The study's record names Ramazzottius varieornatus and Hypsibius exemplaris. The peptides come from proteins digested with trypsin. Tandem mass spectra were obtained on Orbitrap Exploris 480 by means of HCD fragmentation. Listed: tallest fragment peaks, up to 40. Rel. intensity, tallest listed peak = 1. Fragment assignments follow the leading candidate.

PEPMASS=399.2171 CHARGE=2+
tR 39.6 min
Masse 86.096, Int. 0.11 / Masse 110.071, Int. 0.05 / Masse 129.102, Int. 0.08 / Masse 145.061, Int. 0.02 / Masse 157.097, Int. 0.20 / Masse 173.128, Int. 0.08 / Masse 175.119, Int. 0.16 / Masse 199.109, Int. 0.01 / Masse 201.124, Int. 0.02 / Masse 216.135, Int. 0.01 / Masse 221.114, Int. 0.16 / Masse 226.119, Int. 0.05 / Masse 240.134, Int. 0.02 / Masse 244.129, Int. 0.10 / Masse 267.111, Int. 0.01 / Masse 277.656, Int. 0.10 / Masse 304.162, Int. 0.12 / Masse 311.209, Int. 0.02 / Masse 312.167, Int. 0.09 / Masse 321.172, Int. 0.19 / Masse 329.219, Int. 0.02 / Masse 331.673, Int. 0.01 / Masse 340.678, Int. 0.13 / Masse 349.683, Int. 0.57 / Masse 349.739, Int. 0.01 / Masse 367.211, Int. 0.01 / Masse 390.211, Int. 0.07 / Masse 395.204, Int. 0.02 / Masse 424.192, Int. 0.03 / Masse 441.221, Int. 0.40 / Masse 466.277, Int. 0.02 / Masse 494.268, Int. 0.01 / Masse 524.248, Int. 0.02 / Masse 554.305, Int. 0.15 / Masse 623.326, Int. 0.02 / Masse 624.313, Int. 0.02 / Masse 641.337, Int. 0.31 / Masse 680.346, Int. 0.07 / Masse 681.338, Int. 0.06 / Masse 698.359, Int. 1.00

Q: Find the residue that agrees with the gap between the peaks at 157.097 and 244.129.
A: Observed difference: 87.032. Matching residue: serine (S). Residue mass: 87.032.

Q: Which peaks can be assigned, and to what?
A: immonium L/I = 86.096 | immonium H = 110.071 | a2 = 129.102 | internal GS = 145.061 | b2 = 157.097 | internal SL-CO = 173.128 | y1 = 175.119 | internal SL = 201.124 | a3 = 216.135 | b3-H2O = 226.119 | b3 = 244.129 | internal HE = 267.111 | y4²⁺ = 277.656 | y2 = 304.162 | y5²⁺ = 321.172 | y6-H2O²⁺ = 340.678 | y6²⁺ = 349.683 | precursor-H2O²⁺ = 390.211 | internal GSLH = 395.204 | y3-NH3 = 424.192 | y3 = 441.221 | a5 = 466.277 | b5 = 494.268 | y4 = 554.305 | y5-NH3 = 624.313 | y5 = 641.337 | y6-H2O = 680.346 | y6-NH3 = 681.338 | y6 = 698.359

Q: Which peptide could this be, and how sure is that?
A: VGSLHER - 99%

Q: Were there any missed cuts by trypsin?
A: Zero missed sites.

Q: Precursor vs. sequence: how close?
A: Error in ppm: +0.6 (calculated m/z 399.2169).